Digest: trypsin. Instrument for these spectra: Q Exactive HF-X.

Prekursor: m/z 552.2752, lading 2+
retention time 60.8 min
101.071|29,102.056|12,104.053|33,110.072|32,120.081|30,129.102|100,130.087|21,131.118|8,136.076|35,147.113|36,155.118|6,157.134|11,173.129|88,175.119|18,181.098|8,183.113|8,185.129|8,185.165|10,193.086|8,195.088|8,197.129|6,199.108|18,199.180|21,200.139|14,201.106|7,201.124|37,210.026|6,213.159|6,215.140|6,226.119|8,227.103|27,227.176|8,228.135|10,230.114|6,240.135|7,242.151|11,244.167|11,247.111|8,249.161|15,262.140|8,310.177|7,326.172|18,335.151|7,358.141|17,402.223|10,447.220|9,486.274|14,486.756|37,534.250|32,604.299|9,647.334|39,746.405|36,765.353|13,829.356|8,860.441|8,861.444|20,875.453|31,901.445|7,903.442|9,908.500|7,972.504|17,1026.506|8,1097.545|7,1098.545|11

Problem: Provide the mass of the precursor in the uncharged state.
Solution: Neutral mass = 2 × (m/z − 1.00728) = 1102.536 Da.

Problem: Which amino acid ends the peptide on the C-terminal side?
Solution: K, lysine.

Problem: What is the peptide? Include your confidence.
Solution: MPEVLSGQDK [high]

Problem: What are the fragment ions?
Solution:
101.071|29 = Q immonium,102.056|12 = E immonium,104.053|33 = M immonium,110.072|32 = ?,120.081|30 = ?,129.102|100 = y1-H2O,130.087|21 = y1-NH3,131.118|8 = ?,136.076|35 = ?,147.113|36 = y1,155.118|6 = ?,157.134|11 = ?,173.129|88 = ?,175.119|18 = ?,181.098|8 = ?,183.113|8 = ?,185.129|8 = ?,185.165|10 = ?,193.086|8 = ?,195.088|8 = ?,197.129|6 = ?,199.108|18 = ?,199.180|21 = ?,200.139|14 = ?,201.106|7 = a2,201.124|37 = ?,210.026|6 = ?,213.159|6 = ?,215.140|6 = ?,226.119|8 = ?,227.103|27 = ?,227.176|8 = ?,228.135|10 = ?,230.114|6 = ?,240.135|7 = ?,242.151|11 = ?,244.167|11 = ?,247.111|8 = ?,249.161|15 = ?,262.140|8 = y2,310.177|7 = ?,326.172|18 = int PEV,335.151|7 = ?,358.141|17 = b3,402.223|10 = ?,447.220|9 = y4,486.274|14 = ?,486.756|37 = y9++,534.250|32 = y5,604.299|9 = ?,647.334|39 = y6,746.405|36 = y7,765.353|13 = ?,829.356|8 = ?,860.441|8 = ?,861.444|20 = ?,875.453|31 = y8,901.445|7 = ?,903.442|9 = ?,908.500|7 = ?,972.504|17 = y9,1026.506|8 = ?,1097.545|7 = ?,1098.545|11 = ?

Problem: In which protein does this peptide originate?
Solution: PPM-type phosphatase domain-containing protein (DPMN_093680, A0A9D4L4B5, Dreissena polymorpha), residues 120 to 129.